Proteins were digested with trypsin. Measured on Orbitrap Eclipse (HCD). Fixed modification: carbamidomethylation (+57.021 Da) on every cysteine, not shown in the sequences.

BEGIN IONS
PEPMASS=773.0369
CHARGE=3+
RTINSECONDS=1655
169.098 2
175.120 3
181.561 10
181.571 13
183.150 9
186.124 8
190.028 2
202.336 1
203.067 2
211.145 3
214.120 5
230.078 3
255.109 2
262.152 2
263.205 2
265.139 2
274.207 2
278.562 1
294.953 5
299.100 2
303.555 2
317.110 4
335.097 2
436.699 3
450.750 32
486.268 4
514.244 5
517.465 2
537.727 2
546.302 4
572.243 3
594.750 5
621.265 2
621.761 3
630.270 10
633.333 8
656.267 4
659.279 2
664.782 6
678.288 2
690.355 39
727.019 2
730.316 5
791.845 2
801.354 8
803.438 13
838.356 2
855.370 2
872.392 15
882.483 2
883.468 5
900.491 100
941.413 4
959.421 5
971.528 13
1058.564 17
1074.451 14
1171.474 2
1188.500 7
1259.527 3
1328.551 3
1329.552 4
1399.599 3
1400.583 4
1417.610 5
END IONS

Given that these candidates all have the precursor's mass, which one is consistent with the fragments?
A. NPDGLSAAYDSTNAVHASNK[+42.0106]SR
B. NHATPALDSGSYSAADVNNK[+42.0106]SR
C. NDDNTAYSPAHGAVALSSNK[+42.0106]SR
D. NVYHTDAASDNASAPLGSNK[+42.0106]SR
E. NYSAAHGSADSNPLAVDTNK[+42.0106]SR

Candidate D. The counts of b and y ions that match are 4 for A, 3 for B, 5 for C, 25 for D and 3 for E.

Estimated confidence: confident
Ions assigned: {"169.10": "int. AP", "175.12": "y1", "183.15": "int. PL-CO", "186.12": "a2", "203.07": "int. SD", "211.15": "int. PL", "214.12": "b2", "230.08": "int. DN", "262.15": "y2", "265.14": "y4-NH3++", "299.10": "int. SDN-H2O", "317.11": "int. SDN", "436.70": "b8++", "450.75": "y8++", "486.27": "y9++", "514.24": "b4", "537.73": "b10++", "546.30": "y4", "594.75": "b11++", "621.27": "b12-H2O++", "621.76": "b12-NH3++", "630.27": "b12++", "633.33": "y5", "664.78": "b13-H2O++", "690.36": "y6", "730.32": "b6", "801.35": "b7", "803.44": "y7", "855.37": "b8-NH3", "872.39": "b8", "882.48": "y8-H2O", "883.47": "y8-NH3", "900.49": "y8", "941.41": "b9-H2O", "959.42": "b9", "971.53": "y9", "1058.56": "y10", "1074.45": "b10", "1171.47": "b11-NH3", "1188.50": "b11", "1259.53": "b12", "1328.55": "b13-H2O", "1329.55": "b13-H2O 13C", "1399.60": "b14-H2O", "1400.58": "b14-NH3", "1417.61": "b14"}